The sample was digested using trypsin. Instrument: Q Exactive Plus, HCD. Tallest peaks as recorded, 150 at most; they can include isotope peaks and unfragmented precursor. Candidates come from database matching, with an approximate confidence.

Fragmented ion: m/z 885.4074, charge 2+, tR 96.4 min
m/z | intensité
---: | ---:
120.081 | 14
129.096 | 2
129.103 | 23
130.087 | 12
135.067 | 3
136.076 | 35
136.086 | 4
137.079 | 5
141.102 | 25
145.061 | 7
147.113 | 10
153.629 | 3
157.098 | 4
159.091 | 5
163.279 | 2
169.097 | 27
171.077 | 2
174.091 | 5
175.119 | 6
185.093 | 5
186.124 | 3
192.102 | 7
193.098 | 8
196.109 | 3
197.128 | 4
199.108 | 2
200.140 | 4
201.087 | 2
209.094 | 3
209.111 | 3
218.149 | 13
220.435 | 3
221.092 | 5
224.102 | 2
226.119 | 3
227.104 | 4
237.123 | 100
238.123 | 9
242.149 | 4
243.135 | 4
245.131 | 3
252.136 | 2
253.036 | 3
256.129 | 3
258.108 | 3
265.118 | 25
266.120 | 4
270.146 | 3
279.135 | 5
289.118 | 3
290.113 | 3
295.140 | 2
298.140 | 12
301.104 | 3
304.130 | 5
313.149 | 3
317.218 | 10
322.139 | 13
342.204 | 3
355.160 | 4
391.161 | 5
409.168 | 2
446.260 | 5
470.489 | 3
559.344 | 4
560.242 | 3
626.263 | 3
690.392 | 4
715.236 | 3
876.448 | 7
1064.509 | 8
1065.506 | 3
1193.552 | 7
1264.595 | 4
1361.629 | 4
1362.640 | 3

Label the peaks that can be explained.
147.113	y1
218.149	y2
317.218	y3
446.260	y4
559.344	y5
876.448	y8
1064.509	y10
1193.552	y11
1264.595	y12
1361.629	y13
265.118	b2
322.139	b3
409.168	b4
129.103	y1-H2O
130.087	y1-NH3
200.140	y2-H2O
304.130	b3-H2O
391.161	b4-H2O
237.123	a2
141.102	PA-CO internal
145.061	GS internal
157.098	SP-CO internal
169.097	PA internal
185.093	SP internal
193.098	YG-CO internal
201.087	AE internal
221.092	YG internal
243.135	LE internal
245.131	ML internal
256.129	SPA internal
258.108	AEG internal
298.140	PAE internal
313.149	GSPA internal
342.204	LEV internal
355.160	PAEG internal
136.076	immonium Y
137.079	immonium Y M+1
266.120	b2 M+1
1065.506	y10 M+1
1362.640	y13 M+1

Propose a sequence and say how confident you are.
TYGSPAEGMADMLEVAK
Estimated probability: 99%